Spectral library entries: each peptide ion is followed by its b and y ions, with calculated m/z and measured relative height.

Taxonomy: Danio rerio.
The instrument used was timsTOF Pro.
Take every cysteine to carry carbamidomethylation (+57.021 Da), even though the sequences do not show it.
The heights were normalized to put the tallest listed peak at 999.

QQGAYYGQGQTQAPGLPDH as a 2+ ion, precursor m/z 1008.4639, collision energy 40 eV
(935.458 175) y9+; (834.410 245) y8+; (768.331 614) b7+
(711.310 579) b6+; (706.352 841) y7+; (635.315 491) y6+
(548.246 999) b5+; (481.241 841) y4+; (385.183 841) b4+
(368.156 438) y3+

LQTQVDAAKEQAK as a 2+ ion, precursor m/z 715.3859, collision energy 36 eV
(1283.659 155) b12+; (1212.622 172) b11+; (1188.622 568) y11+
(1087.574 465) y10+; (1084.563 482) b10+; (959.516 775) y9+
(860.447 706) y8+; (745.420 568) y7+; (674.383 551) y6+
(603.346 413) y5+; (570.325 999) b5+; (475.251 344) y4+
(471.256 413) b4+; (346.208 482) y3+; (343.198 637) b3+
(242.150 172) b2+

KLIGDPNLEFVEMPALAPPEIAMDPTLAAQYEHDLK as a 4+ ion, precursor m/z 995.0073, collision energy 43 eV
(1385.706 611) y12+; (1246.130 153) y23++; (1127.609 125) b10+
(1105.544 652) y20++; (1074.521 166) y9+; (1070.025 708) y19++
(1003.484 291) y8+; (980.541 555) b9+; (932.447 430) y7+
(919.990 153) b17++; (908.451 694) y16++; (884.471 555) b16++
(851.499 430) b8+; (827.929 666) b15++; (804.389 250) y6+
(792.411 638) b14++; (743.884 472) b13++; (738.414 139) b7+
(693.357 874) y12++; (678.364 680) b12++; (641.325 583) y5+
(624.372 513) b6+; (613.843 652) b11++; (564.308 999) b10++
(527.319 264) b5+; (502.246 721) y8++; (490.774 680) b9++
(466.727 791) y7++; (375.224 500) y3+; (355.270 486) b3+
(260.197 291) y2+

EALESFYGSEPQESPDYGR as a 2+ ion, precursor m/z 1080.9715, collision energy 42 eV
(1631.697 272) y14+; (1321.566 379) y12+; (1264.544 136) y11+
(1177.512 151) y10+; (1113.474 696) b10+; (1048.469 409) y9+
(984.431 197) b9+; (951.417 711) y8+; (897.399 363) b8+
(840.377 515) b7+; (823.358 636) y7+; (694.315 999) y6+
(677.314 394) b6+; (607.283 288) y5+; (530.246 893) b5+
(510.231 787) y4+; (443.214 696) b4+; (395.204 575) y3+
(314.171 651) b3+; (232.140 696) y2+

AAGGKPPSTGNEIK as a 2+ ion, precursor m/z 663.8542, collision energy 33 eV
(1180.596 88) b13+; (1127.605 79) y11+; (1067.512 999) b12+
(942.489 587) y9+; (938.469 280) b11+; (845.436 254) y8+
(824.426 307) b10+; (748.384 561) y7+; (661.352 280) y6+
(560.304 421) y5+; (503.282 911) y4+; (482.272 324) b6+
(385.219 79) b5+; (257.124 473) b4+

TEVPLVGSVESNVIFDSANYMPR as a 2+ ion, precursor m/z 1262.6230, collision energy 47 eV
(1100.483 473) y9+; (1098.568 408) b11+; (1011.536 263) b10+
(953.415 342) y8+; (882.493 342) b9+; (838.388 263) y7+
(783.425 355) b8+; (751.356 145) y6+; (696.393 421) b7+
(680.318 513) y5+; (639.371 486) b6+; (540.303 302) b5+
(427.219 368) b4+; (403.212 999) y3+; (330.166 565) b3+
(272.172 736) y2+

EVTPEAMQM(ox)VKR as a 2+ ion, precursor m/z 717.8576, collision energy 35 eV
(1105.549 837) y9+; (1008.497 567) y8+; (879.454 149) y7+
(808.417 243) y6+; (677.376 607) y5+; (627.298 621) b6+
(556.261 364) b5+; (549.318 702) y4+; (402.282 297) y3+
(330.166 999) b3+; (303.214 257) y2+; (229.118 391) b2+

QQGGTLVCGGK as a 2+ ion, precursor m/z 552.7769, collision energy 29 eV
(901.420 333) b9+; (848.429 999) y9+; (791.408 539) y8+
(734.387 873) y7+; (684.367 103) b7+; (633.339 528) y6+
(585.299 310) b6+; (520.255 241) y5+; (472.215 505) b5+
(421.186 517) y4+; (261.156 471) y3+; (257.124 103) b2+

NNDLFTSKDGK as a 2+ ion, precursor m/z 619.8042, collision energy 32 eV
(1035.474 96) b9+; (1010.515 163) y9+; (895.488 155) y8+
(782.404 223) y7+; (635.336 366) y6+; (604.273 207) b5+
(534.288 354) y5+; (457.204 195) b4+; (447.256 255) y4+
(344.120 999) b3+; (319.161 171) y3+; (229.093 346) b2+
(204.134 163) y2+

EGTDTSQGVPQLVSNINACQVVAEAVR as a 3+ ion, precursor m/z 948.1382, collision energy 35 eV
(1312.638 120) b13+; (1216.610 147) y11+; (1213.570 160) b12+
(1100.485 253) b11+; (984.520 892) y18++; (875.374 293) b9+
(871.500 120) y8+; (776.306 506) b8+; (765.888 386) y14++
(719.284 293) b7+; (644.373 373) y6+; (608.809 853) y11++
(551.787 600) y10++; (545.304 280) y5+; (516.269 466) y9++
(474.267 999) y4+; (345.224 546) y3+; (274.187 400) y2+

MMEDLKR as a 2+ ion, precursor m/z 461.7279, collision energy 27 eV
(791.408 114) y6+; (748.337 395) b6+; (660.367 135) y5+
(531.325 624) y4+; (507.158 333) b4+; (416.298 999) y3+
(392.131 281) b3+; (303.214 479) y2+

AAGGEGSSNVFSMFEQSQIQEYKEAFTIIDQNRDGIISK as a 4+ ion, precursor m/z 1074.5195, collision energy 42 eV
(1412.727 505) y24++; (1348.698 481) y23++; (1195.505 674) b13+
(1184.611 108) y20++; (1064.464 265) b12+; (1056.060 120) y18++
(977.432 120) b11+; (974.529 650) y17++; (845.960 457) y15++
(830.364 541) b10+; (810.441 445) y14++; (788.462 277) y7+
(731.295 638) b9+; (686.383 470) y12++; (632.361 590) y6+
(617.253 409) b8+; (573.299 698) y10++; (530.221 505) b7+
(517.334 698) y5+; (515.786 481) y9++; (443.188 915) b6+
(386.167 445) b5+; (257.124 999) b4+; (234.145 120) y2+